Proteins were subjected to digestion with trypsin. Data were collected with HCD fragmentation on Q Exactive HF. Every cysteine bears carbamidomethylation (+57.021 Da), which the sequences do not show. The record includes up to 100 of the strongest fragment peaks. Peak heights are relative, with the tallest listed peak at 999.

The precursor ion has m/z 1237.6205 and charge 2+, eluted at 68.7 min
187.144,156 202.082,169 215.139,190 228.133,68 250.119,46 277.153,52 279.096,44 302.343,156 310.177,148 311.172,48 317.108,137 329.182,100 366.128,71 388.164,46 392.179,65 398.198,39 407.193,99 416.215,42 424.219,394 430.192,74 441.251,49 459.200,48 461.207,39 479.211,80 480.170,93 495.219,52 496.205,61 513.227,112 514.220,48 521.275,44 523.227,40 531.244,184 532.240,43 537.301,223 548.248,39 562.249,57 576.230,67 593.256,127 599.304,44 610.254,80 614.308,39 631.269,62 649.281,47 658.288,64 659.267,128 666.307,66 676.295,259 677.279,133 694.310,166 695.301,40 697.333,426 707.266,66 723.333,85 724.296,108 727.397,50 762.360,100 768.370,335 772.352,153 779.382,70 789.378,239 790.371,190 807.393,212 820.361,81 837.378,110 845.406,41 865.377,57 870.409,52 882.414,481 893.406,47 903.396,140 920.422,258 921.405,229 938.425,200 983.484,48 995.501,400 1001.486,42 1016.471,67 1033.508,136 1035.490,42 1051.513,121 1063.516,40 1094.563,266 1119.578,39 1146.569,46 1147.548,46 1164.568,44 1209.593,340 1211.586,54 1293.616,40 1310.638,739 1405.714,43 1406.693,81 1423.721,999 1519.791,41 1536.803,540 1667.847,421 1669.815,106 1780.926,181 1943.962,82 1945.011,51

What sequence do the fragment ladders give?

The precursor is at m/z 1237.6205, its charge is 2+, and its neutral mass is 2473.226 Da.

From the C-terminus, the y series, with water plus one proton (19.018) as its origin:
y2 310.177: +291.159 = a gap, perhaps K + Y
y3 424.219: +114.042 = N
y4 537.301: +113.082 = L/I
y5 697.333: +160.032 = C(+57.02)
y6 768.370: +71.037 = A
y7 882.414: +114.044 = N
y8 995.501: +113.087 = L/I
y9 1094.563: +99.062 = V
y10 1209.593: +115.030 = D
y11 1310.638: +101.045 = T
y12 1423.721: +113.083 = L/I
y13 1536.803: +113.082 = L/I
y14 1667.847: +131.044 = M
y15 1780.926: +113.079 = L/I
Last y ion to whole peptide (MH+): 693.31 = a gap of unknown composition

The b-ion series, read from the N-terminus, with a start of 1.007 (one proton):
b2 215.139: +214.132 = a gap, perhaps L/I + T
b3 329.182: +114.043 = N
b4 416.215: +87.033 = S
b5 531.244: +115.029 = D
b6 694.310: +163.066 = Y
b7 807.393: +113.083 = L/I
b8 938.425: +131.032 = M
b9 1051.513: +113.088 = L/I

Result: <214.132>NSDYLMLLTDVLNACLN<291.159>, incomplete where a mass is shown. Mass does not tell L from I, so L stands for either.

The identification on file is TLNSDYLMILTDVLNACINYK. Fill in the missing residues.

TL accounts for the 214.132 gap (calc. 214.132).
YK accounts for the 291.159 gap (calc. 291.158).
Calculated mass 2473.223 Da; observed 2473.226 Da.

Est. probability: 99%
Fragment annotation:
| m/z | ion |
|---|---|
| 187.14 | a2 |
| 202.08 | internal NS |
| 215.14 | b2 |
| 228.13 | internal LN |
| 277.15 | internal YL |
| 279.10 | internal DY |
| 310.18 | y2 |
| 311.17 | b3-H2O |
| 317.11 | internal NSD |
| 329.18 | b3 |
| 366.13 | internal SDY |
| 388.16 | internal CIN |
| 392.18 | internal DYL |
| 398.20 | b4-H2O |
| 407.19 | y3-NH3 |
| 416.22 | b4 |
| 424.22 | y3 |
| 430.19 | internal LNSD |
| 459.20 | internal LNAC |
| 479.21 | internal SDYL |
| 480.17 | internal NSDY |
| 513.23 | b5-H2O |
| 514.22 | b5-NH3 |
| 521.28 | internal YLMI |
| 531.24 | b5 |
| 537.30 | y4 |
| 666.31 | a6 |
| 676.30 | b6-H2O |
| 677.28 | b6-NH3 |
| 694.31 | b6 |
| 697.33 | y5 |
| 768.37 | y6 |
| 789.38 | b7-H2O |
| 790.37 | b7-NH3 |
| 807.39 | b7 |
| 865.38 | y7-NH3 |
| 882.41 | y7 |
| 920.42 | b8-H2O |
| 921.41 | b8-NH3 |
| 938.43 | b8 |
| 995.50 | y8 |
| 1033.51 | b9-H2O |
| 1051.51 | b9 |
| 1094.56 | y9 |
| 1146.57 | b10-H2O |
| 1209.59 | y10 |
| 1293.62 | y11-NH3 |
| 1310.64 | y11 |
| 1405.71 | y12-H2O |
| 1406.69 | y12-NH3 |
| 1423.72 | y12 |
| 1519.79 | y13-NH3 |
| 1536.80 | y13 |
| 1667.85 | y14 |
| 1780.93 | y15 |